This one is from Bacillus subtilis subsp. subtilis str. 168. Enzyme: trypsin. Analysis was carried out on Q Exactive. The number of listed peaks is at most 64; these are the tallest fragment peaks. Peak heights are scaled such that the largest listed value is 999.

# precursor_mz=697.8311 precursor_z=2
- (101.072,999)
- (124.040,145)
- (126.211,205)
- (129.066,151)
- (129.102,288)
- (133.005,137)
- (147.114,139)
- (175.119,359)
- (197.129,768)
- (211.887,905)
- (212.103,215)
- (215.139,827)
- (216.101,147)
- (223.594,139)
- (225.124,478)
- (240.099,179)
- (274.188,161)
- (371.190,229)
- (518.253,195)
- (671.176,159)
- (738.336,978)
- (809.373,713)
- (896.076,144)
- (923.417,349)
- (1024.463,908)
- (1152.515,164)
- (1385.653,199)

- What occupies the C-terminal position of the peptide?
  R (arginine).

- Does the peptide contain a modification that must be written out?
  No, none to report.

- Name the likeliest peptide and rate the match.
  ELQTNAGYDEVR
Reliability: 0.99
Other contenders: -

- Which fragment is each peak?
  101.072: imm Q; 129.066: int AG; 175.119: y1; 215.139: a2; 225.124: b2-H2O; 274.188: y2; 371.190: b3; 518.253: y4; 738.336: y6; 809.373: y7; 923.417: y8; 1024.463: y9; 1152.515: y10

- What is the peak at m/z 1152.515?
  The peak at m/z 1152.515 belongs to y10, i.e. the last 10 residues (QTNAGYDEVR), charge 1+.